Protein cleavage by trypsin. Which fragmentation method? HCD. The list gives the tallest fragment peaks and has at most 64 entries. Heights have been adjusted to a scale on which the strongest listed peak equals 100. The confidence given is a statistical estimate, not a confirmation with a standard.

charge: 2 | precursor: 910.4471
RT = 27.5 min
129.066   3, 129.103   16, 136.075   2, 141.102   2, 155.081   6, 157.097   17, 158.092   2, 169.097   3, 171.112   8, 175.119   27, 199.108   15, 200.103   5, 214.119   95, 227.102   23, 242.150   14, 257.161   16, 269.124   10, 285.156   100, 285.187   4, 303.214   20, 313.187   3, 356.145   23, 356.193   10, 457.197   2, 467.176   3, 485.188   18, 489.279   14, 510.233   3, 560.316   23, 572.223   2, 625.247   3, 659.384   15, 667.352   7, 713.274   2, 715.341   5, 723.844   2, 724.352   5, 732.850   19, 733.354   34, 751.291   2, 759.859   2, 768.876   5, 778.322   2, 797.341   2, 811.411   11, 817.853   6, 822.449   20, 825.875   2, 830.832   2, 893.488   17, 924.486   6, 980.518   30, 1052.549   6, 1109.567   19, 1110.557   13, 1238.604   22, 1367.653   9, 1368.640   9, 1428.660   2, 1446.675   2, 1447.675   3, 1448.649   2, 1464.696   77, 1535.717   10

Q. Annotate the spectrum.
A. 129.07 (internal GA) | 129.10 (a1) | 136.08 (Imm-Y) | 141.10 (internal AP-CO) | 157.10 (b1) | 158.09 (y1-NH3) | 169.10 (internal AP) | 171.11 (internal VA) | 175.12 (y1) | 199.11 (internal PE-CO) | 200.10 (internal GAA) | 214.12 (b2) | 227.10 (internal PE) | 257.16 (a3) | 285.16 (b3) | 303.21 (y2) | 356.15 (internal PEE) | 356.19 (b4) | 485.19 (internal PEEE) | 489.28 (y4) | 560.32 (y5) | 572.22 (internal PEEES) | 659.38 (y6) | 723.84 (y13-H2O²⁺) | 732.85 (y13²⁺) | 759.86 (y14-NH3²⁺) | 822.45 (y7) | 893.49 (y8) | 980.52 (y9) | 1109.57 (y10) | 1238.60 (y11) | 1367.65 (y12) | 1446.68 (y13-H2O) | 1447.68 (y13-NH3) | 1464.70 (y13)

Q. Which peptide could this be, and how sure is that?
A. [Carbamyl]-LGAAPEEESAYVAGEKR
Probability correct: 0.99

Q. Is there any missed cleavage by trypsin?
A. Yes; the enzyme missed 1, after K16.

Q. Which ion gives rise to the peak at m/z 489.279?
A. The peak at m/z 489.279 comes from y4, that is, the last 4 residues (GEKR), charge 1+.